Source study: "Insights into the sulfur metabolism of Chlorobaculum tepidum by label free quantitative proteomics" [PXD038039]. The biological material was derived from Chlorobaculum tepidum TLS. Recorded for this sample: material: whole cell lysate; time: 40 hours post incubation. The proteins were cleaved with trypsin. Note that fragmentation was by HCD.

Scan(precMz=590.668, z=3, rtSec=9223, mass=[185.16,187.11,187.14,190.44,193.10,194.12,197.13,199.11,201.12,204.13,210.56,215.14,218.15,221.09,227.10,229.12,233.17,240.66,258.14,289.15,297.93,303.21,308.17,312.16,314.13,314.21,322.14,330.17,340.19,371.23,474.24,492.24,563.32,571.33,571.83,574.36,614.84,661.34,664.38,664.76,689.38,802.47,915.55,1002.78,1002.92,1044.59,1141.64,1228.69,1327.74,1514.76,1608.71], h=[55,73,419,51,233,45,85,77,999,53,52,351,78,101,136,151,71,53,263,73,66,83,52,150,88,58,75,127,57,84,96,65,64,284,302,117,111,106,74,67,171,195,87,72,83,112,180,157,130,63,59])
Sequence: DITIVSPEIIDELKGK, 0.99
Mods: none
Formula: C79H136N18O27
Calculated monoisotopic mass: 1768.9822 Da
Explained intensity: 70%
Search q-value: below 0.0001
Protein: precorrin-2 dehydrogenase (CT2239, Q8KAC4)
Protein positions: 42-57
Taxon: Chlorobaculum tepidum
Neutral mass: 1768.982 Da
Stretches of unproven order: D1-I2, E12-K14, G15-K16
Annotation: 187.11 = y(2)-NH3, 187.14 = internal-IT-CO, 197.13 = internal-IT-H2O, 199.11 = internal-PE-CO, 201.12 = a(2), 204.13 = y(2), 215.14 = internal-IT, 227.10 = internal-PE, 229.12 = b(2), 312.16 = b(3)-H2O, 314.13 = internal-SPE, 314.21 = internal-TIV, 330.17 = b(3), 340.19 = internal-PEI, 371.23 = internal-ELK, 571.33 = y(10)(2+), 571.83 = y(10)(2+) M+1, 574.36 = y(5), 614.84 = y(11)(2+), 664.38 = y(12)(2+), 689.38 = y(6), 802.47 = y(7), 915.55 = y(8), 1044.59 = y(9), 1141.64 = y(10), 1228.69 = y(11), 1327.74 = y(12)